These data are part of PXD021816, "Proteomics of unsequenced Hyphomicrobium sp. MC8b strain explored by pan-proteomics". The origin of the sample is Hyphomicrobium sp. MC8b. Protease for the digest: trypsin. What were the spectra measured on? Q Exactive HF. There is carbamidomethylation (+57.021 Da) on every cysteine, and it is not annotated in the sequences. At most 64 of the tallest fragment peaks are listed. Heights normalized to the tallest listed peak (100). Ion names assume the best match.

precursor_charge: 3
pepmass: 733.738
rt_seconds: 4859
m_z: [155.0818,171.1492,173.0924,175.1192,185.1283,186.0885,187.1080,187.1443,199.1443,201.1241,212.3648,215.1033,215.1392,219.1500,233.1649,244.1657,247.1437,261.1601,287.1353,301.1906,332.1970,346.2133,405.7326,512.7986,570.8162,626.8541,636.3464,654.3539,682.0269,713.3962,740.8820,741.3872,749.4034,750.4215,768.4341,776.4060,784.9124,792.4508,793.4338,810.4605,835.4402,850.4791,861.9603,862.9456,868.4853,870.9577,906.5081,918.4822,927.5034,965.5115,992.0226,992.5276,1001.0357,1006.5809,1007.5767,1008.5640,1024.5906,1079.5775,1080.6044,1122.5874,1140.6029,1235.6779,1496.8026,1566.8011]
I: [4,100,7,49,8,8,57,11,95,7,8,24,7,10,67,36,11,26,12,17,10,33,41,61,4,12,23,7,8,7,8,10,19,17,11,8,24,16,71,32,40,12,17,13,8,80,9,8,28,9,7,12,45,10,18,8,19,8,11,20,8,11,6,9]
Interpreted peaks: 175.1192 is y1 | 810.4605 is y7 | 405.7326 is y7(2+) | 1024.5906 is y9 | 512.7986 is y9(2+) | 626.8541 is y11(2+) | 749.4034 is y13(2+) | 784.9124 is y14(2+) | 835.4402 is y15(2+) | 870.9577 is y16(2+) | 927.5034 is y17(2+) | 1001.0357 is y18(2+) | 199.1443 is b2 | 346.2133 is b3 | 792.4508 is y7-H2O | 793.4338 is y7-NH3 | 906.5081 is y8-NH3 | 1006.5809 is y9-H2O | 1122.5874 is y10-NH3 | 1235.6779 is y11-NH3 | 740.8820 is y13-NH3(2+) | 776.4060 is y14-NH3(2+) | 861.9603 is y16-H2O(2+) | 992.0226 is y18-H2O(2+) | 992.5276 is y18-NH3(2+) | 171.1492 is a2 | 155.0818 is PG internal | 173.0924 is AT internal | 185.1283 is IA internal | 186.0885 is AN internal | 187.1443 is TI-CO internal | 215.1392 is TI internal | 219.1500 is VF-CO internal | 233.1649 is FI-CO internal | 247.1437 is VF internal | 261.1601 is FI internal | 287.1353 is TAN internal | 332.1970 is FIA internal | 636.3464 is PGPLRD internal | 741.3872 is y13-NH3(2+) 13C
Sequences that fit:
- VVFIATANMLDTIPGPLRDR	secure, 99%
Mods: none | Elemental formula: C98H163N27O28S | Backbone bonds with an ion: 10 of 19 | Measured neutral mass: 2198.192 Da | Order taken from the database: N8-M9, L10-D11, T12-I13, P14-D19